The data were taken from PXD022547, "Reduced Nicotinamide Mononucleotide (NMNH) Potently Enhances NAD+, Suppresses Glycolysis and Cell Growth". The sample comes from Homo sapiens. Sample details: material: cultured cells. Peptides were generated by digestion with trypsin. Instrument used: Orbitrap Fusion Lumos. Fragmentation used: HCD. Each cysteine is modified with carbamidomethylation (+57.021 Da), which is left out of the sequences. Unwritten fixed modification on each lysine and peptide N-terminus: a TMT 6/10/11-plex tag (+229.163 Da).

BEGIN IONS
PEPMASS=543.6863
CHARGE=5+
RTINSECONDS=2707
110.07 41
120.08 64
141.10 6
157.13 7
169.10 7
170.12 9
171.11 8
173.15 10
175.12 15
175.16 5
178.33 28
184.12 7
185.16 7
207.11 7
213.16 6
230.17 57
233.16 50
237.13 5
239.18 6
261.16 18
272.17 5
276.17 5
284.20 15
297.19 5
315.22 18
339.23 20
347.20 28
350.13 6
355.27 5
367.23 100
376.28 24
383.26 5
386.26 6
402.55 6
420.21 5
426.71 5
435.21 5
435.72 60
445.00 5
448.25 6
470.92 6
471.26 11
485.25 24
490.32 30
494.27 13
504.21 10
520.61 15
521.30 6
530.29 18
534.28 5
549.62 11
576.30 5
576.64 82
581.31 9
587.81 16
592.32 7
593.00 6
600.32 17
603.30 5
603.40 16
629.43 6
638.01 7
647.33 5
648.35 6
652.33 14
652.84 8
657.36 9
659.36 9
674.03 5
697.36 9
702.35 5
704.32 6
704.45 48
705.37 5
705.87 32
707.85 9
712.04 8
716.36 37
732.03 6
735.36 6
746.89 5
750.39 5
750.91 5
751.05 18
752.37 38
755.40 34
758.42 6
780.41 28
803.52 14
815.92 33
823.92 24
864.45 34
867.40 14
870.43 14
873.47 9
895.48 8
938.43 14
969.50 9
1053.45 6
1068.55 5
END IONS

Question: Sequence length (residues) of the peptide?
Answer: Its length is 21 residues.

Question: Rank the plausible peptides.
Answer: HPGSFDVVHVKDAN[Deamidated]GNSFATR [99%]

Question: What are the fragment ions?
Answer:
- immonium H, 110.07
- immonium F, 120.08
- y1, 175.12
- b1++, 184.12
- whole tag, 230.17
- internal VH, 237.13
- b3++, 261.16
- y2, 276.17
- a1, 339.23
- y3, 347.20
- internal SFD, 350.13
- b1, 367.23
- b9+++, 402.55
- b6-H2O++, 426.71
- b6++, 435.72
- b7++, 485.25
- y4, 494.27
- internal PGSFD, 504.21
- b3, 521.30
- y13+++, 549.62
- y5, 581.31
- b12+++, 593.00
- internal KDAN[Deamidated], 659.36
- b15+++, 674.03
- y11-NH3++, 697.36
- y11++, 705.87
- b16+++, 712.04
- y18+++, 732.03
- y12-NH3++, 746.89
- y19+++, 751.05
- y7, 752.37
- b5, 755.40
- y13++, 823.92
- y14-H2O++, 864.45
- y8, 867.40
- b6, 870.43
- y14++, 873.47
- y9, 938.43
- b7, 969.50
- y10, 1053.45
- b8, 1068.55

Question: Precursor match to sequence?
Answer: Against the calculated m/z of 543.6868, the error is -1.0 ppm.

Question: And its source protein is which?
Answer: Small ribosomal subunit protein eS4, X isoform (RPS4X, P62701), residues 201 to 221; number of other genes with the same peptide: 1.

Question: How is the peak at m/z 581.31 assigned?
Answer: m/z 581.31 is due to y5, that is, the last 5 residues (SFATR), charge 1+.